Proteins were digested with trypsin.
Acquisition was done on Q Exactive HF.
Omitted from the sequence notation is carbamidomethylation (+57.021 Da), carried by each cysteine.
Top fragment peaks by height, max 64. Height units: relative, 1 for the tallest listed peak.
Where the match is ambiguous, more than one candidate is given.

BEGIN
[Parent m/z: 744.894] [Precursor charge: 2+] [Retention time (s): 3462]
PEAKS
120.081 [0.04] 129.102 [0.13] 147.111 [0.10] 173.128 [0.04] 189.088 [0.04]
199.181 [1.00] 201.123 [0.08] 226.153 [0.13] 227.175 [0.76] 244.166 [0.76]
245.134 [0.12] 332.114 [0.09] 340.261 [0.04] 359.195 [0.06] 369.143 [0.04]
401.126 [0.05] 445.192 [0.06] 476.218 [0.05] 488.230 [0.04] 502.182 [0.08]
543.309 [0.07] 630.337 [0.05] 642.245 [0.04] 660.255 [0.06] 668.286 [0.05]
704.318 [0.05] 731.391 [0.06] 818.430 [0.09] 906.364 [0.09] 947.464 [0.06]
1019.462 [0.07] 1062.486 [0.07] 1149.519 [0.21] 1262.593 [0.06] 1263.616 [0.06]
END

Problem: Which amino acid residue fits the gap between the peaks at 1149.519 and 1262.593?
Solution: Difference 113.074, in line with leucine or isoleucine (L/I) (residue mass 113.084).

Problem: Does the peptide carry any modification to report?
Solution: No, nothing to report.

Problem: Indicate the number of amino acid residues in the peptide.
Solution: The peptide is 14 residues long.

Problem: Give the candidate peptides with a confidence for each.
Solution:
#1 ILISDESTSALDPK (0.99)

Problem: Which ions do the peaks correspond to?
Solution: y1-H2O+ 129.102, y1+ 147.111, internal IS-CO 173.128, internal ST 189.088, a2+ 199.181, internal IS 201.123, y2-H2O+ 226.153, b2+ 227.175, y2+ 244.166, b3+ 340.261, y3+ 359.195, internal ISDE 445.192, y5+ 543.309, y6+ 630.337, y7+ 731.391, y8+ 818.430, y9+ 947.464, y10+ 1062.486, y11+ 1149.519, y12+ 1262.593

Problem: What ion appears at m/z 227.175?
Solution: Identity of m/z 227.175: b2+ - the first 2 residues (IL), charge 1+.